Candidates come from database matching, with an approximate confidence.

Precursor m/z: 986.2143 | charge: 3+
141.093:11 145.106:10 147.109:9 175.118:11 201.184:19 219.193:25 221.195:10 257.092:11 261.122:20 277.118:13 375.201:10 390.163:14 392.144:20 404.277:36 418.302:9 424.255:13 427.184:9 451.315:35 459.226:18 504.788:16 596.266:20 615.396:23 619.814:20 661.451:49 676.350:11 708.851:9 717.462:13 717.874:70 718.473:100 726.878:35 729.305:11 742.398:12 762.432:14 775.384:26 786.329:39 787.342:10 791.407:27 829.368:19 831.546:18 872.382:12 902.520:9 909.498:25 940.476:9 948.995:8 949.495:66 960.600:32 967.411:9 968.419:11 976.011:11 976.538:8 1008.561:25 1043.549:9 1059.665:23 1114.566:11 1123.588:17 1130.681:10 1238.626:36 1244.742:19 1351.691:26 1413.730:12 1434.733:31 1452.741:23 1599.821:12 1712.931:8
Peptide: (+304.21)-VTQEFVDDLTFLNAVEIGPLK(+304.21), probability 99%
Formula: C122[13C]14H218N30[15N]2O40
Mass error: -7.0 ppm
Protein: Plastid lipid-associated protein/fibrillin conserved domain-containing protein (PTTT1_LOCUS33676, A0A8J9T7L4)
Location: 126-146
Precursor neutral mass: 2955.621 Da
Stretches of unproven order: T2-E4, N13-A14, P19-L20
Matched peaks: 277.118 int(EF) | 375.201 int(FLN) | 404.277 b1 | 451.315 y1 | 661.451 y3 | 718.473 y4 | 762.432 b4 | 831.546 y5 | 909.498 b5 | 960.600 y6 | 1008.561 b6 | 1059.665 y7 | 1123.588 b7 | 1238.626 b8 | 1244.742 y9 | 1351.691 b9 | 1434.733 b10-H2O | 1452.741 b10 | 1599.821 b11

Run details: Organism of origin: Phaeodactylum tricornutum. Sample details: material: cells. Proteins were digested with trypsin. The instrument in this experiment was LTQ Orbitrap Velos.